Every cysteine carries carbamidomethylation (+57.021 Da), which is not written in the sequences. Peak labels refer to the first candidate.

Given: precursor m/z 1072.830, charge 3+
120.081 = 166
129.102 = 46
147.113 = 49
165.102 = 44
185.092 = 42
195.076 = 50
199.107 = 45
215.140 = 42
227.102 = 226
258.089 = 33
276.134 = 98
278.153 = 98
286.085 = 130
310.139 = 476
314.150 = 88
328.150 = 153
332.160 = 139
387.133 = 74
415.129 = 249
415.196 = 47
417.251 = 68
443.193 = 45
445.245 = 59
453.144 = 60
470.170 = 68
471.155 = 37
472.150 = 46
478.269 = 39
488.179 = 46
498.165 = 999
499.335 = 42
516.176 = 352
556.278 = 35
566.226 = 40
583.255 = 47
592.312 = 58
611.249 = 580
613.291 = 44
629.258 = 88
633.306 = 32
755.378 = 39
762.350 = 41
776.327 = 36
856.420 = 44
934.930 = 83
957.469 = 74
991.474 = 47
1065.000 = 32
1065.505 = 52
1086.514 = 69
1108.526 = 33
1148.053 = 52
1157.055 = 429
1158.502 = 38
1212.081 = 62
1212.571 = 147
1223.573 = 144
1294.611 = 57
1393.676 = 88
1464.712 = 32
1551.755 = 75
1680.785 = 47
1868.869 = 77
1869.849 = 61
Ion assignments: 147.113 -> y1 +K, 278.153 -> y2 +M, 478.269 -> y4 +SI, 592.312 -> y5 +N, 755.378 -> y6 +Y, 856.420 -> y7 +T, 957.469 -> y8 +T, 1086.514 -> y9 +E, 1223.573 -> y10 +H, 1393.676 -> y12 +GI, 1464.712 -> y13 +A, 1551.755 -> y14 +S, 1680.785 -> y15 +E, 934.930 -> y17^2 +GM, 991.474 -> y18^2 +I, 1065.000 -> y19^2 +F, 1108.526 -> y20^2 +S, 1157.055 -> y21^2 +P, 1294.611 -> y23^2 +FQ, 286.085 -> b2 +(fo)-CP, 415.129 -> b3 +E, 516.176 -> b4 +T, 629.258 -> b5 +L, 776.327 -> b6 +F, 129.102 -> y1-H2O, 1148.053 -> y21-H2O^2, 1212.081 -> y22-H2O^2, 1212.571 -> y22-NH3^2, 498.165 -> b4-H2O, 611.249 -> b5-H2O, 258.089 -> a2, 387.133 -> a3, 488.179 -> a4, 185.092 -> PS internal, 199.107 -> PE-CO internal, 215.140 -> TL internal, 227.102 -> PE internal, 276.134 -> FQ internal, 310.139 -> PET-H2O internal, 314.150 -> PSF-H2O internal, 328.150 -> PET internal, 332.160 -> PSF internal, 445.245 -> PSFI internal, 633.306 -> PSFIGM internal, 120.081 -> imm. F, 1065.505 -> y19^2 iso1
Peptide candidates:
#1 (fo)-CPETLFQPSFIGMESAGIHETTYNSIMK (probable, 90%)
Modified residues: formylation on the N-terminus
Chemical formula: C141H214N34O46S3
Explained intensity: 87%
Bond coverage: 23 of 27
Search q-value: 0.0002
Precursor neutral mass: 3215.468 Da

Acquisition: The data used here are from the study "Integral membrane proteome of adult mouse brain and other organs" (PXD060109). Source species: Mus musculus. Experimental condition: genotype: wild type; material: skeletal muscle; extract: integral membrane fraction (carbonate-extracted); time: adult. The proteins had been digested by trypsin.